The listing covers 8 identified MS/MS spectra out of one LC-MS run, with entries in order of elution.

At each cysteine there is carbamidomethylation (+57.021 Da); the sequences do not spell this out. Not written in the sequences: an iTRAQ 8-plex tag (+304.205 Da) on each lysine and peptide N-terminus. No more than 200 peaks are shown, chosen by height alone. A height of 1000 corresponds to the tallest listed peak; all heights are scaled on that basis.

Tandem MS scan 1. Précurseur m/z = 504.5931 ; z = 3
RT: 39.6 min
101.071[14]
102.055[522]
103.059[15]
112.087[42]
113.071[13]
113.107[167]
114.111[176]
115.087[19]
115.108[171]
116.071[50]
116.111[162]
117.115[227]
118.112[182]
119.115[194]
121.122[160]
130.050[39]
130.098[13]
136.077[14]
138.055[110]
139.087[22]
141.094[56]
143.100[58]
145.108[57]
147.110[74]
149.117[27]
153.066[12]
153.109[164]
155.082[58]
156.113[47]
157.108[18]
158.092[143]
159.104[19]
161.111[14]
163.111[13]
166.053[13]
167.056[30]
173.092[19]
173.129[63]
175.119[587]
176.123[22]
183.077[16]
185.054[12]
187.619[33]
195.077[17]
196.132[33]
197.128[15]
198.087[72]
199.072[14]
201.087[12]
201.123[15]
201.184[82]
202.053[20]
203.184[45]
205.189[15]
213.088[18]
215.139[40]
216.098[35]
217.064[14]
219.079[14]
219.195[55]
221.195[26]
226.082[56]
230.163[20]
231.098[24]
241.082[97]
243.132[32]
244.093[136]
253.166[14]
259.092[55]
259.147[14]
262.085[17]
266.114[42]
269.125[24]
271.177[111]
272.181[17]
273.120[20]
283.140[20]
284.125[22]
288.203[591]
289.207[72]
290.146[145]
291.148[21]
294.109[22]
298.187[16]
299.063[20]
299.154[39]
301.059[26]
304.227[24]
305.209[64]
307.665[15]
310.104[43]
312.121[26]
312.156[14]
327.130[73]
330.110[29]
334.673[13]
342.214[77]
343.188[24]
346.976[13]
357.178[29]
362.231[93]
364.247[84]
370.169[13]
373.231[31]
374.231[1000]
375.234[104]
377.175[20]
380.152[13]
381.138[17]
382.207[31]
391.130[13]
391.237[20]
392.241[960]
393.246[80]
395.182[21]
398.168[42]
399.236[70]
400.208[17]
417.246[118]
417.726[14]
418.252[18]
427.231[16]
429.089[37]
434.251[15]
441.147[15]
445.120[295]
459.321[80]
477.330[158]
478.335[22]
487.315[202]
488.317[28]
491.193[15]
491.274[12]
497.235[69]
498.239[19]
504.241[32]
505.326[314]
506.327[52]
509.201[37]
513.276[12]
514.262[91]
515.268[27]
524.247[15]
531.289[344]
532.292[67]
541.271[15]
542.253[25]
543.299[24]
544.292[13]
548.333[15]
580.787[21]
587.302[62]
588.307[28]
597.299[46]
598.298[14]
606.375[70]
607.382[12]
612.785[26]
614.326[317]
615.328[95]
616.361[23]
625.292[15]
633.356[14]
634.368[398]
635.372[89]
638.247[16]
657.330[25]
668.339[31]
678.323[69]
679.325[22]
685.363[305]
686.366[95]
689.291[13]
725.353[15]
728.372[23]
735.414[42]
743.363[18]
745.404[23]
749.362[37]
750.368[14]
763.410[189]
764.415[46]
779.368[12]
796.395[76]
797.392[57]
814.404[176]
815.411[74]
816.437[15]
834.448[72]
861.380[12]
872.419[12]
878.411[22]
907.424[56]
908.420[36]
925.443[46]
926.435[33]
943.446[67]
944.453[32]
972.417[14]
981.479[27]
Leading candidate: SIEEAM(+15.99)NEIR, 99%
Annotation: 392.241: b1, 288.203: y2, 175.119: y1, 102.055: imm(E), 634.368: b3, 531.289: y4, 614.326: y5-CH4SO, 685.363: y6-CH4SO, 117.115: tag reporter, 487.315: b2-H2O, 119.115: tag reporter, 763.410: b4, 118.112: tag reporter, 114.111: tag reporter, 814.404: y7-CH4SO, 115.108: tag reporter, 113.107: tag reporter, 116.111: tag reporter, 121.122: tag reporter, 477.330: a2, 158.092: y1-NH3, 244.093: int. NE, 417.246: y3, 271.177: y2-NH3, 241.082: int. EE-H2O, 686.366: y6-CH4SO M+1, 615.328: y5-CH4SO M+1, 514.262: y4-NH3, 635.372: b3 M+1, 364.247: a1, 393.246: b1 M+1, 815.411: y7-CH4SO M+1, 834.448: b5, 289.207: y2 M+1, 606.375: a3, 399.236: y3-H2O, 678.323: y5, 943.446: y8-CH4SO, 532.292: y4 M+1, 305.209: intact tag, 226.082: int. NE-H2O, 259.092: int. EE, 764.415: b4 M+1, 112.087: imm(R-NH3), 735.414: a4, 215.139: int. IE-CO, 749.362: y6, 216.098: int. NE-CO, 243.132: int. IE, 944.453: y8-CH4SO M+1, 357.178: int. NEI, 488.317: b2-H2O M+1, 981.479: b6, 515.268: y4-NH3 M+1, 231.098: int. EE-CO, 745.404: b4-H2O, 616.361: b3-H2O, 679.325: y5 M+1, 478.335: a2 M+1, 878.411: y7, 176.123: y1 M+1, 173.092: int. EA-CO, 418.252: y3 M+1, 157.108: y1-H2O, 272.181: y2-NH3 M+1, 262.085: int. M(+15.99)N, 183.077: int. EA-H2O, 816.437: b5-H2O, 103.059: imm(E) M+1, 219.079: int. AM(+15.99), 750.368: y6 M+1, 391.130: int. M(+15.99)NE, 861.380: y7-NH3, 607.382: a3 M+1, 201.087: int. EA, 513.276: y4-H2O

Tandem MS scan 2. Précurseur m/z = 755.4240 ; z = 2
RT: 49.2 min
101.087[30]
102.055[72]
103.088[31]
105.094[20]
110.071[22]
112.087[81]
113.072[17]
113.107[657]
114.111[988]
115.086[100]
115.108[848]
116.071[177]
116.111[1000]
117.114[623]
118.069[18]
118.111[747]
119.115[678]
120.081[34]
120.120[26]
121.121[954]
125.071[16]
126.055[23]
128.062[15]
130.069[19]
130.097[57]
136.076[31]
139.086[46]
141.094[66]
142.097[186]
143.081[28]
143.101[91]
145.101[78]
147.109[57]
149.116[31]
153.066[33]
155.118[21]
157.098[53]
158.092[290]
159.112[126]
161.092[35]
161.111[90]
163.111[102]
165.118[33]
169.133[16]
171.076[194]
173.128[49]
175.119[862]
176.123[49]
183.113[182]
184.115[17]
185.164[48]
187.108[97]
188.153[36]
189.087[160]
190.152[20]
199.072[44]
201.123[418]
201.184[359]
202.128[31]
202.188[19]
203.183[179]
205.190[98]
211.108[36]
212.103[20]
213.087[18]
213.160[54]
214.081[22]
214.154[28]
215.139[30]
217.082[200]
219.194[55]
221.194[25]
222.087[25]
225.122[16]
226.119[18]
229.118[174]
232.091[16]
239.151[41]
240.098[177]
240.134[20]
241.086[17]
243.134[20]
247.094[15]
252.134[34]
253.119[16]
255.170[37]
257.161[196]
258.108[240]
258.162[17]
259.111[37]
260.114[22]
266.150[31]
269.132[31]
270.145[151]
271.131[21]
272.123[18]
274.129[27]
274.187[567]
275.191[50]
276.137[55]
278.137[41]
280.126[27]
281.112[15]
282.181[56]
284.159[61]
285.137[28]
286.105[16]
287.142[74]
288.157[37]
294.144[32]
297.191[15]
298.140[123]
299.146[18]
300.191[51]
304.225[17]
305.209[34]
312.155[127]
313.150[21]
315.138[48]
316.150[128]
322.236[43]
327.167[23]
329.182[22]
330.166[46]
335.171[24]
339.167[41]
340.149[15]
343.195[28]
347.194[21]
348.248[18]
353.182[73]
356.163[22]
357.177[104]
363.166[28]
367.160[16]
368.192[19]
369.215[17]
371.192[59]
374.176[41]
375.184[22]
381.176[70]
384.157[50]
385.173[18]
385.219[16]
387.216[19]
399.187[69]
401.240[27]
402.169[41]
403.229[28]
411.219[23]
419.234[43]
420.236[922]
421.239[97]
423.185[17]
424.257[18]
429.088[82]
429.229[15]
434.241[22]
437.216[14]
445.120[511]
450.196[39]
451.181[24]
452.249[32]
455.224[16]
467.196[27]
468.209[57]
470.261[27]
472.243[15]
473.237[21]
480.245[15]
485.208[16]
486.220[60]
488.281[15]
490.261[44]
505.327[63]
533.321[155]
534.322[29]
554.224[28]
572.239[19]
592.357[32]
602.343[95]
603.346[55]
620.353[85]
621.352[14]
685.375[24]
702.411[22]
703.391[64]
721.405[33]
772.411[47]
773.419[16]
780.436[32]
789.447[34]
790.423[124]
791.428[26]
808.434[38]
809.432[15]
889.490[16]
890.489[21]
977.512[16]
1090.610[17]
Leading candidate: DLSTSVLSEVR, 99%
Annotation: 116.111: tag reporter, 114.111: tag reporter, 121.121: tag reporter, 420.236: b1, 175.119: y1, 115.108: tag reporter, 118.111: tag reporter, 119.115: tag reporter, 113.107: tag reporter, 117.114: tag reporter, 274.187: y2, 158.092: y1-NH3, 257.161: y2-NH3, 533.321: b2, 270.145: int. TSV-H2O, 316.150: int. SEV, 312.155: int. LSE-H2O, 790.423: b5-H2O, 298.140: int. SEV-H2O, 421.239: b1 M+1, 602.343: b3-H2O, 620.353: b3, 112.087: imm(R-NH3), 102.055: imm(E), 703.391: b4-H2O, 505.327: a2, 282.181: int. SVL-H2O, 603.346: b3-H2O M+1, 300.191: int. SVL, 275.191: y2 M+1, 176.123: y1 M+1, 772.411: y7-NH3, 330.166: int. LSE, 490.261: y4, 808.434: b5, 288.157: int. TSV, 305.209: intact tag, 789.447: y7, 721.405: b4, 780.436: a5, 592.357: a3, 534.322: b2 M+1, 343.195: y6-NH3++, 403.229: y3, 401.240: int. TSVL, 120.120: tag reporter, 791.428: b5-H2O M+1, 702.411: y6, 375.184: int. STSV, 890.489: y8, 473.237: y4-NH3, 299.146: int. SEV-H2O M+1, 258.162: y2-NH3 M+1, 1090.610: y10, 385.219: y3-H2O, 977.512: y9, 773.419: y7-NH3 M+1, 889.490: b6-H2O, 429.229: int. VLSE, 809.432: b5 M+1, 621.352: b3 M+1

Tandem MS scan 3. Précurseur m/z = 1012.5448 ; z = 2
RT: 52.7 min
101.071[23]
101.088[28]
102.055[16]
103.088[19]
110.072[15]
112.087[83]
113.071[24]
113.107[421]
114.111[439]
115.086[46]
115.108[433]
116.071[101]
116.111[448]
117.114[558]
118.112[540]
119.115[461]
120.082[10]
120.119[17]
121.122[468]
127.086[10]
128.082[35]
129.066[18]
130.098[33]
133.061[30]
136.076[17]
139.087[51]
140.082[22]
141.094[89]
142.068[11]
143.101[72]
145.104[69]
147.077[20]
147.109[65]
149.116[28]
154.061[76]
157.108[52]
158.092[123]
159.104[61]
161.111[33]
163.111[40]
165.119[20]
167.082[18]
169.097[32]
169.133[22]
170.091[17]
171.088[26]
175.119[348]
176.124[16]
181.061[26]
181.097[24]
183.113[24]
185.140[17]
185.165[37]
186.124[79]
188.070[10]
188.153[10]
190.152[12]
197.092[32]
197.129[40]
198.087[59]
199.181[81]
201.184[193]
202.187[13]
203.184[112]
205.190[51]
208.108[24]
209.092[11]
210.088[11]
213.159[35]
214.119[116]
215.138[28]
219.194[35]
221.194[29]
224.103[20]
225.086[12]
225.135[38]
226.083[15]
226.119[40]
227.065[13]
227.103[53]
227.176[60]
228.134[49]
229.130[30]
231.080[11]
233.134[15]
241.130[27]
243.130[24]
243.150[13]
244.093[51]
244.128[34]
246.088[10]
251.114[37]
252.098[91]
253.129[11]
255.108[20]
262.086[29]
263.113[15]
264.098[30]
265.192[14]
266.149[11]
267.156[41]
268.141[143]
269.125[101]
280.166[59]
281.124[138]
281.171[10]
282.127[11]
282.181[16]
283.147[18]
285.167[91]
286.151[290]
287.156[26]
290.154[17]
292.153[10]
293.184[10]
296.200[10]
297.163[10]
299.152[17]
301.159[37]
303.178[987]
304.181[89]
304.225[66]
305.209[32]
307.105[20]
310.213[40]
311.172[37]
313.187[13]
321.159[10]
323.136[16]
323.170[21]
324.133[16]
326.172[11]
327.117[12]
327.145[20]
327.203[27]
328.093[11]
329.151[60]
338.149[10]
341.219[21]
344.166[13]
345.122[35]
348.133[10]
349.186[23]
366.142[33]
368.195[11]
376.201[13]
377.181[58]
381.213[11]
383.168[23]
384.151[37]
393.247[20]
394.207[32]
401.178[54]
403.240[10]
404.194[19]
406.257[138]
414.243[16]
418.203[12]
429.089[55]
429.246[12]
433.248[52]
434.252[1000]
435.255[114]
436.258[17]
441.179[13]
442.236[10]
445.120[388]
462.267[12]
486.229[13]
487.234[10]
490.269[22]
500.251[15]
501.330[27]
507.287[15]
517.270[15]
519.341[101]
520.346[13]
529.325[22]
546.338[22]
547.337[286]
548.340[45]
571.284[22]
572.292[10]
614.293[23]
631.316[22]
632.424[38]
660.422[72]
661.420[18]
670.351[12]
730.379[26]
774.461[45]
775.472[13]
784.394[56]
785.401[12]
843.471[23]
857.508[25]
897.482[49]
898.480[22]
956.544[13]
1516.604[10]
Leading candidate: ELINM(+15.99)M(+15.99)LLVNVDQR, 99%
Annotation: 434.252: b1, 303.178: y2, 117.114: tag reporter, 118.112: tag reporter, 121.122: tag reporter, 119.115: tag reporter, 116.111: tag reporter, 114.111: tag reporter, 115.108: tag reporter, 113.107: tag reporter, 175.119: y1, 286.151: y2-NH3, 547.337: b2, 406.257: a1, 158.092: y1-NH3, 214.119: int. VN, 435.255: b1 M+1, 519.341: a2, 285.167: y2-H2O, 304.181: y2 M+1, 112.087: imm(R-NH3), 199.181: int. LI-CO, 186.124: int. VN-CO, 660.422: b3, 227.176: int. LI, 401.178: y3-NH3, 157.108: y1-H2O, 244.093: int. DQ, 228.134: int. IN, 774.461: b4, 548.340: b2 M+1, 632.424: a3, 185.165: int. LV-CO, 213.159: int. LV, 305.209: intact tag, 262.086: int. NM(+15.99), 327.203: int. LVN, 287.156: y2-NH3 M+1, 730.379: y6, 857.508: b5-CH4SO, 101.071: imm(Q), 843.471: y7, 614.293: y5-NH3, 631.316: y5, 529.325: b2-H2O, 341.219: int. LIN, 661.420: b3 M+1, 120.119: tag reporter, 436.258: b1 M+2, 176.124: y1 M+1, 102.055: imm(E), 500.251: y4-NH3, 517.270: y4, 956.544: y8, 520.346: a2 M+1, 313.187: int. VNV, 775.472: b4 M+1, 418.203: y3

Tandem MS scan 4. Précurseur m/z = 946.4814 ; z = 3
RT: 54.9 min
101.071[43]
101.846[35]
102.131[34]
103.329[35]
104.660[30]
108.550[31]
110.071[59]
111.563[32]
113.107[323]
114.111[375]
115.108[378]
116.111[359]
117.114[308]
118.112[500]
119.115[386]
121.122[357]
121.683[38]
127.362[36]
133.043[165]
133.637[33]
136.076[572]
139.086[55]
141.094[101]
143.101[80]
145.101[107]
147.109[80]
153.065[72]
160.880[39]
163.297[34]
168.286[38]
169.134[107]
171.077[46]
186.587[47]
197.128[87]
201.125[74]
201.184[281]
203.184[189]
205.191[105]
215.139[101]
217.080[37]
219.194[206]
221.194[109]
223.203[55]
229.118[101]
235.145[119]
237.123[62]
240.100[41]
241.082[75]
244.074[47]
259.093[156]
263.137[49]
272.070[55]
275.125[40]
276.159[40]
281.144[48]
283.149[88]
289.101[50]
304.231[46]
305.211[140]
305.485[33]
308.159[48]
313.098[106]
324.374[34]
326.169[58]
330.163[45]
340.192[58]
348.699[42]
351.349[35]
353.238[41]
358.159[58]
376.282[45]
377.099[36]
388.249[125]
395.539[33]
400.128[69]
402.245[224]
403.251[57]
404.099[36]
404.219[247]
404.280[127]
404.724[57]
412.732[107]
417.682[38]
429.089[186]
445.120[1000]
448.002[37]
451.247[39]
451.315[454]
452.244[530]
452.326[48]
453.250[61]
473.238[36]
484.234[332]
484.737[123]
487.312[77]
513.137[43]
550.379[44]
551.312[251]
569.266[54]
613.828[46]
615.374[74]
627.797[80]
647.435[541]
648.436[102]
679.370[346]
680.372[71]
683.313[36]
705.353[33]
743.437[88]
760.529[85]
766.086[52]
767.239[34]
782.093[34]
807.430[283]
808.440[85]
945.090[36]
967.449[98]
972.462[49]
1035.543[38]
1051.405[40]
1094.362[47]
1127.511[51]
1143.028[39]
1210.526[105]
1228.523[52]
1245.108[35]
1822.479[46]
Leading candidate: M(+15.99)VQQCCTYVEEITDLPVK, 99%
Annotation: 136.076: imm(Y), 647.435: y3, 452.244: b1, 118.112: tag reporter, 451.315: y1, 119.115: tag reporter, 115.108: tag reporter, 114.111: tag reporter, 116.111: tag reporter, 121.122: tag reporter, 679.370: b3, 113.107: tag reporter, 117.114: tag reporter, 807.430: b4, 551.312: b2, 133.043: imm(C(cam)), 305.211: intact tag, 1210.526: b7-H2O, 648.436: y3 M+1, 967.449: b5, 743.437: b4-CH4SO, 808.440: b4 M+1, 760.529: y4, 487.312: b2-CH4SO, 615.374: b3-CH4SO, 680.372: b3 M+1, 453.250: b1 M+1, 326.169: int. DLP, 358.159: int. VEE, 1228.523: b7, 452.326: y1 M+1, 330.163: int. ITD, 550.379: y2, 101.071: imm(Q)

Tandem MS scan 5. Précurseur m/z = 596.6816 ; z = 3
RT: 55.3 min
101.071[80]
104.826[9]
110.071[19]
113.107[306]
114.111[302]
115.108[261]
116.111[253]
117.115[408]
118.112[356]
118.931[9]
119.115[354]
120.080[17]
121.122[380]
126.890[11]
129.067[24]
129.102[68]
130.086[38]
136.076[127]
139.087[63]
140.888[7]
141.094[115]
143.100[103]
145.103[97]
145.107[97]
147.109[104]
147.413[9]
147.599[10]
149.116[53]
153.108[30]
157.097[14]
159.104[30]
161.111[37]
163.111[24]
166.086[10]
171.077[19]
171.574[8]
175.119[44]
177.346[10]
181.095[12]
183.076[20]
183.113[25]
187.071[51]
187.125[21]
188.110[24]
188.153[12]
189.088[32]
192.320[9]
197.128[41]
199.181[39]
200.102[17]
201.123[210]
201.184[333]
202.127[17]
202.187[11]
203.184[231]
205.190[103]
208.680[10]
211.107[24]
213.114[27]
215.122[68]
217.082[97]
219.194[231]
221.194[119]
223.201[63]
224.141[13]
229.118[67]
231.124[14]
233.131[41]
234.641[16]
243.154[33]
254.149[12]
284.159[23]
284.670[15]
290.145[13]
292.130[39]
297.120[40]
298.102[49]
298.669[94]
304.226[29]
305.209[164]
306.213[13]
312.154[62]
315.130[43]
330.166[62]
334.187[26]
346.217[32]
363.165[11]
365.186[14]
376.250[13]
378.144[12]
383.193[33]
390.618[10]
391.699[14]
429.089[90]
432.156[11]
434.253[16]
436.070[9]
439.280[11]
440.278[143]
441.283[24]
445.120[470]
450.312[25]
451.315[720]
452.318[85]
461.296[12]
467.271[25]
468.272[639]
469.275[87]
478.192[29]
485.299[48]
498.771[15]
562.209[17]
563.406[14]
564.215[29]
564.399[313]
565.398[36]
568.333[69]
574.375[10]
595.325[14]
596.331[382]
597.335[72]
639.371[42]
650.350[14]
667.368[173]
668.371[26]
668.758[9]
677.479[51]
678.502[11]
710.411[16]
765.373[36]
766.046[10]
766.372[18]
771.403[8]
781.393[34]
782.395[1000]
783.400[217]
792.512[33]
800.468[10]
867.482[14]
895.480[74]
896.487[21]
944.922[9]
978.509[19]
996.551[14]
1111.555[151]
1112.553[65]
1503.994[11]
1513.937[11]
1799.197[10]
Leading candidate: YQADITDLLK, 99%
Annotation: 782.395: b4, 451.315: y1, 468.272: b1, 117.115: tag reporter, 121.122: tag reporter, 118.112: tag reporter, 119.115: tag reporter, 564.399: y2, 113.107: tag reporter, 114.111: tag reporter, 115.108: tag reporter, 116.111: tag reporter, 783.400: b4 M+1, 201.123: int. DI-CO, 667.368: b3, 305.209: intact tag, 1111.555: b7, 440.278: a1, 136.076: imm(Y), 217.082: int. TD, 469.275: b1 M+1, 452.318: y1 M+1, 101.071: imm(Q), 895.480: b5, 568.333: a2, 229.118: int. DI, 1112.553: b7 M+1, 312.154: int. DIT-H2O, 330.166: int. DIT, 677.479: y3, 187.071: int. AD, 315.130: int. QAD, 639.371: a3, 565.398: y2 M+1, 765.373: b4-NH3, 792.512: y4, 189.088: int. TD-CO, 668.371: b3 M+1, 441.283: a1 M+1, 896.487: b5 M+1, 978.509: b6-H2O, 766.372: b4-NH3 M+1, 200.102: int. QA, 202.127: int. DI-CO M+1, 650.350: b3-NH3, 867.482: a5, 306.213: intact tag M+1

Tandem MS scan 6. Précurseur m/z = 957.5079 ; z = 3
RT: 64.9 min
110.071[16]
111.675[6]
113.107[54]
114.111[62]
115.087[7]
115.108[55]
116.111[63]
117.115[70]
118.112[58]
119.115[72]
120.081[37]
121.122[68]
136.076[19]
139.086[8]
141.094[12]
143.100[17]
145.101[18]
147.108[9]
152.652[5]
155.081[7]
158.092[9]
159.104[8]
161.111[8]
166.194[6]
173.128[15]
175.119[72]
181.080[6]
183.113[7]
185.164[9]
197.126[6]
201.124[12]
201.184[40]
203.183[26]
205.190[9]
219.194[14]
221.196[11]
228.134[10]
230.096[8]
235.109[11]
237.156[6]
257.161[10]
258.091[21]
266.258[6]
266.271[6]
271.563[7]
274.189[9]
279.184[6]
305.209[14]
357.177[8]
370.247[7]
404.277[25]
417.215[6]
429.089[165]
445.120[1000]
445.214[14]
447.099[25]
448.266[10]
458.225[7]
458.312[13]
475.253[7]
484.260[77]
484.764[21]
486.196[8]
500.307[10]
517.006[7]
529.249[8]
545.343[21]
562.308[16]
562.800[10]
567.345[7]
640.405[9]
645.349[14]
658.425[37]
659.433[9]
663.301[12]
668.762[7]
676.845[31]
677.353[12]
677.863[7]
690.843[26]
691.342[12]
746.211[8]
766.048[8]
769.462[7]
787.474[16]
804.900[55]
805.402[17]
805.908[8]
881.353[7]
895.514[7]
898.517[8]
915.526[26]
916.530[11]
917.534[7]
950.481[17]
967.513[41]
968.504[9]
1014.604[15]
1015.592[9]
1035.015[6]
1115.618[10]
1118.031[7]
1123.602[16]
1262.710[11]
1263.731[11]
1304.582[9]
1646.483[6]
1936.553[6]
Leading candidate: VYREDVGPCLDFTVQELSALVR, 99%
Annotation: 484.260: b5++, 175.119: y1, 119.115: tag reporter, 117.115: tag reporter, 121.122: tag reporter, 116.111: tag reporter, 114.111: tag reporter, 118.112: tag reporter, 115.108: tag reporter, 804.900: b11++, 113.107: tag reporter, 967.513: b5, 658.425: y6, 915.526: y8, 690.843: b9++, 404.277: b1, 484.764: b5++ M+1, 545.343: y5, 136.076: imm(Y), 805.402: b11++ M+1, 950.481: b5-NH3, 787.474: y7, 562.308: b7++, 1123.602: b7, 1014.604: y9, 305.209: intact tag, 458.312: y4, 691.342: b9++ M+1, 1263.731: y11 M+1, 1262.710: y11, 916.530: y8 M+1, 1115.618: y10, 562.800: b7++ M+1, 257.161: y2-NH3, 968.504: b5 M+1, 1015.592: y9 M+1, 158.092: y1-NH3, 640.405: y6-H2O, 274.189: y2, 659.433: y6 M+1, 486.196: int. PCLD, 805.908: b11++ M+2, 898.517: y8-NH3, 357.177: int. VQE, 567.345: b2, 370.247: y3-NH3, 458.225: int. TVQE, 475.253: b5-H2O++, 769.462: y7-H2O, 917.534: y8 M+2

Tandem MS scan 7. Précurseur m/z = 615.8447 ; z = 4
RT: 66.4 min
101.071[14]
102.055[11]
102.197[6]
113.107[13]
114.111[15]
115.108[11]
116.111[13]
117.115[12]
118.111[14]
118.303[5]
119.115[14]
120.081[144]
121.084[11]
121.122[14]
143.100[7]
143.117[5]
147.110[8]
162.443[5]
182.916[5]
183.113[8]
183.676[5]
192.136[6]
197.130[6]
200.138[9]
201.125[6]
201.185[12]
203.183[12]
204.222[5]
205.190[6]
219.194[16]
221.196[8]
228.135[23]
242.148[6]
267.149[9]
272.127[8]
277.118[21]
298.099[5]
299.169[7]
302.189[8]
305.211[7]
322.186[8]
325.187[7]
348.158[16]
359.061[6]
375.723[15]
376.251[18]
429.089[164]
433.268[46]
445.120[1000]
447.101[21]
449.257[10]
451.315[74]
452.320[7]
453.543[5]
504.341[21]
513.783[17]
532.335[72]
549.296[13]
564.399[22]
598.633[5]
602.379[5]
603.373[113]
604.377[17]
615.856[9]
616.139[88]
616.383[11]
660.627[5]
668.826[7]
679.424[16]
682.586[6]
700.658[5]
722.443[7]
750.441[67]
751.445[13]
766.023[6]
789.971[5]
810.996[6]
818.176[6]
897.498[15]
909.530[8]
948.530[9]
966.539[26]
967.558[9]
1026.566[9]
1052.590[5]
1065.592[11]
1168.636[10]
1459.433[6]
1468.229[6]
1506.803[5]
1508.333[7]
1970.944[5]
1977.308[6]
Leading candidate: AGVAFFEAAVQVGTEDLK, 99%
Annotation: 603.373: b4, 451.315: y1, 532.335: b3, 750.441: b5, 433.268: b2, 966.539: y6, 228.135: int. GVA, 564.399: y2, 504.341: a3, 376.251: b1, 604.377: b4 M+1, 679.424: y3, 348.158: int. FEA, 114.111: tag reporter, 121.122: tag reporter, 101.071: imm(Q), 119.115: tag reporter, 118.111: tag reporter, 113.107: tag reporter, 751.445: b5 M+1, 116.111: tag reporter, 117.115: tag reporter, 102.055: imm(E), 115.108: tag reporter, 967.558: y6 M+1, 948.530: y6-H2O, 272.127: int. EAA, 299.169: int. AVQ, 305.211: intact tag, 722.443: a5, 452.320: y1 M+1, 242.148: int. AAV

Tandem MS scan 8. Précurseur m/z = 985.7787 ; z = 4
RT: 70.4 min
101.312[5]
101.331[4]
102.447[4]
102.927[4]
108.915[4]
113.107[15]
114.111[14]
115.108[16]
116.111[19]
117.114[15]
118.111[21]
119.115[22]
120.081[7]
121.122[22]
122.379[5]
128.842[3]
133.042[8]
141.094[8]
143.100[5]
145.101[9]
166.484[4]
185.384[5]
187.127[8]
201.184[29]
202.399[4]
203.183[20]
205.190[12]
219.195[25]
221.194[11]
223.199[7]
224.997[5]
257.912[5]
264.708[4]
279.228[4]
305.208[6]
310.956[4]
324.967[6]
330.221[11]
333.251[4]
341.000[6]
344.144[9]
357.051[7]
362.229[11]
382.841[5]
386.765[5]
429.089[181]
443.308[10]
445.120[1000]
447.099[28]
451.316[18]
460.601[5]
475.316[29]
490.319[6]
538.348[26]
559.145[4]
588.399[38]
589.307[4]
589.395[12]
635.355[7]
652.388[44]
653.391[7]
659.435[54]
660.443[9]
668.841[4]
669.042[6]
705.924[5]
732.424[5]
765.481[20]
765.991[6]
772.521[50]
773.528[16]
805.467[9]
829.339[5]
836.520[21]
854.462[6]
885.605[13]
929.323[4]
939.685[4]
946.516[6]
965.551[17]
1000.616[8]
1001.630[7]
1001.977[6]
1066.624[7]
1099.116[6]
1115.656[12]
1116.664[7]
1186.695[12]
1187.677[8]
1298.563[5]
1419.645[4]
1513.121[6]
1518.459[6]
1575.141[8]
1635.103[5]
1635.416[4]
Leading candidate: GIIAILDDACM(+15.99)NVGKVTDGM(+15.99)FLEALNSK, 99%
Annotation: 659.435: b4, 772.521: b5, 652.388: y3, 588.399: b3, 475.316: b2, 538.348: y2, 119.115: tag reporter, 121.122: tag reporter, 836.520: y5, 118.111: tag reporter, 765.481: y4, 116.111: tag reporter, 451.316: y1, 965.551: y6, 773.528: b5 M+1, 115.108: tag reporter, 117.114: tag reporter, 113.107: tag reporter, 114.111: tag reporter, 885.605: b6, 589.395: int. VGK, 1115.656: b8, 1186.695: b9, 362.229: b1, 660.443: b4 M+1, 344.144: int. LDD, 133.042: imm(C(cam)), 653.391: y3 M+1, 1116.664: b8 M+1, 305.208: intact tag

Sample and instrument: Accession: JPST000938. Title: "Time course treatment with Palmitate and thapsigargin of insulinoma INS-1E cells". Species sampled: Rattus rattus. Sample details: material: INS-1E insulinoma cells; strain: INS-1E. Digestion was done with trypsin. Acquisition: HCD on LTQ Orbitrap Velos.